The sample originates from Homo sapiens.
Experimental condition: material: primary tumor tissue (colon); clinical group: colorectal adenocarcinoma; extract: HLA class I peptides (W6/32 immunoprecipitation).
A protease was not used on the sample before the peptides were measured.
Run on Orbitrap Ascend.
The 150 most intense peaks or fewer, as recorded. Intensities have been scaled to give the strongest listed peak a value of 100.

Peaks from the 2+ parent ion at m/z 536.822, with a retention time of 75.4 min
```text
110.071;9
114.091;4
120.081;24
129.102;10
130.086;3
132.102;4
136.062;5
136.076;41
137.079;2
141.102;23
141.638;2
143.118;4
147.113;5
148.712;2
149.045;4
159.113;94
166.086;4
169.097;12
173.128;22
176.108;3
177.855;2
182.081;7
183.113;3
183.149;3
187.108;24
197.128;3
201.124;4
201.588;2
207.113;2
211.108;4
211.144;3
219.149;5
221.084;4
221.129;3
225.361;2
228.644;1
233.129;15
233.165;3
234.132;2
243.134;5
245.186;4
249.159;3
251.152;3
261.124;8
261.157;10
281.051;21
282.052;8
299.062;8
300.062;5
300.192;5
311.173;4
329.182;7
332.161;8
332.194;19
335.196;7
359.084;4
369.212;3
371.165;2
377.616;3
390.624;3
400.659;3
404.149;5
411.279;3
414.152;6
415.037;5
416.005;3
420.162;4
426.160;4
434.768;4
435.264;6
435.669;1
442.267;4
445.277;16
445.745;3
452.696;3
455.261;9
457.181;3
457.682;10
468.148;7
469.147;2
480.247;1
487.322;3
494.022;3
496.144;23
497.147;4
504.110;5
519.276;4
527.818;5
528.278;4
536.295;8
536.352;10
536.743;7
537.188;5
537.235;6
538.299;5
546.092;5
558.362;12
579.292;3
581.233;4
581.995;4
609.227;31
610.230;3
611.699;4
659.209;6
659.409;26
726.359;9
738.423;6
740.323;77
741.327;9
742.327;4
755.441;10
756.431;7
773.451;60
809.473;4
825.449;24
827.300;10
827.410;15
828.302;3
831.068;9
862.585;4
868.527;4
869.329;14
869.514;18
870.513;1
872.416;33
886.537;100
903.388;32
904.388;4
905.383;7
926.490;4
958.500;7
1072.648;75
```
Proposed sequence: SVLNTIIANK
Confidence in the match: almost certain
Mods: none; Calculated mass: 1071.6288 Da; Explained intensity: 34%; Cleavages seen: 8 of 9; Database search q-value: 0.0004; Observed mass: 1071.629 Da
Peaks accounted for:
y1-H2O: 129.102
y1-NH3: 130.086
y1: 147.113
a2: 159.113
b2-H2O: 169.097
b2: 187.108
y2: 261.157
b3: 300.192
int. LNT-H2O: 311.173
int. LNT: 329.182
y3: 332.194
y8-H2O++: 434.768
int. LNTI: 442.267
y4: 445.277
precursor-H2O++: 527.818
y5: 558.362
y6: 659.409
y7-H2O: 755.441
y7-NH3: 756.431
y7: 773.451
y8-H2O: 868.527
y8-NH3: 869.514
y8-NH3 isotope: 870.513
y8: 886.537